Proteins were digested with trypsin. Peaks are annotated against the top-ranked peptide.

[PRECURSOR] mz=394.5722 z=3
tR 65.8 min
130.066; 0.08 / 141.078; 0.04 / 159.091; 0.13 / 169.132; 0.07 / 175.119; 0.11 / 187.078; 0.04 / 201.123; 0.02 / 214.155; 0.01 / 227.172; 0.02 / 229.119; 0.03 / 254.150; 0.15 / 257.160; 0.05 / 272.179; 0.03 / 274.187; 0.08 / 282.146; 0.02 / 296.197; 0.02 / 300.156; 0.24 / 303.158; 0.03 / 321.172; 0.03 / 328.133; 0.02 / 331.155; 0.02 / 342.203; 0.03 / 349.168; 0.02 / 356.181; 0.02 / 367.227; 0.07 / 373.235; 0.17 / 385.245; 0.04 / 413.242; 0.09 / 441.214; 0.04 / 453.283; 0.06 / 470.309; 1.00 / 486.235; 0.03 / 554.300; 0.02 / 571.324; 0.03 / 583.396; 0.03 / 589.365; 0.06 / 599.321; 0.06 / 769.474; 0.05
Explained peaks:
| m/z | ion |
|---|---|
| 175.119 | y1+ |
| 274.187 | y2+ |
| 470.309 | y4+ |
| 583.396 | y5+ |
| 769.474 | y6+ |
| 385.245 | y6++ |
| 300.156 | b3+ |
| 413.242 | b4+ |
| 599.321 | b5+ |
| 257.160 | y2-NH3+ |
| 453.283 | y4-NH3+ |
| 282.146 | b3-H2O+ |
| 571.324 | a5+ |
| 201.123 | internal DL-CO |
| 229.119 | internal DL |
| 296.197 | internal PVV |
| 342.203 | internal DLL |
| 159.091 | imm. W |
Hits:
  ADLLWIPVVR (prob. 99%)
Molecular formula: C57H92N14O13 | Calculated mass: 1180.6968 Da | Mass error: -1.7 ppm | Bond coverage: 6 of 9 | Residues the ladder does not order: A1-L3, P7-V8